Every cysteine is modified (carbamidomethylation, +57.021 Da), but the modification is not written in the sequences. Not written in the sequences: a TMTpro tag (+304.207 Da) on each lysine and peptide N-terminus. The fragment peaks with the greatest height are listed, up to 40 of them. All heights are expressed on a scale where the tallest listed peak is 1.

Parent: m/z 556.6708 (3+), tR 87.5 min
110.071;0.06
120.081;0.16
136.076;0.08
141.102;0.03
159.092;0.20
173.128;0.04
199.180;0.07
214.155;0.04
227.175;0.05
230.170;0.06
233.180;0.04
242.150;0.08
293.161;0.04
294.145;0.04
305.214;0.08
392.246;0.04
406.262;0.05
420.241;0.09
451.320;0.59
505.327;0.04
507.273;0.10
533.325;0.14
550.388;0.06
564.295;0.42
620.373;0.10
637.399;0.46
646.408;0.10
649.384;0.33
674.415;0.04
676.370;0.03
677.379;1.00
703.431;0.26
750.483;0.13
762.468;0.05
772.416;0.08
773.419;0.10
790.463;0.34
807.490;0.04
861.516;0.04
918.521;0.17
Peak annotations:
  451.32 y1 +K
  637.40 y2 +W
  750.48 y3 +L
  392.25 b1 +S
  507.27 b2 +D
  564.30 b3 +G
  677.38 b4 +L
  790.46 b5 +L
  918.52 b6 +Q
  620.37 y2-NH3
  861.52 y4-NH3
  649.38 a4
  762.47 a5
  199.18 internal LL-CO
  214.16 internal LQ-CO
  227.18 internal LL
  242.15 internal LQ
  159.09 immonium W
  305.21 cleaved tag
What it could be:
1) SDGLLQLWK (firm)
Modifications: only the fixed ones
Chemical formula: C65[13C]14H128N14[15N]4O20
Error: +0.1 ppm
Bond coverage: 8 of 8
From protein: Pleckstrin homology-like domain family A member 1 (Phlda1, Q9QZA1)
Position in protein: 163-171
Organism: Rattus norvegicus
Stretches of unproven order: none

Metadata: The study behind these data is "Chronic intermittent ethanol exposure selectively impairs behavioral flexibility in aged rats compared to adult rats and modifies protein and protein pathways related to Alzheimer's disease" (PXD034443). The sample was sourced from Rattus norvegicus. The enzyme used for digestion was trypsin. Run on Q Exactive HF.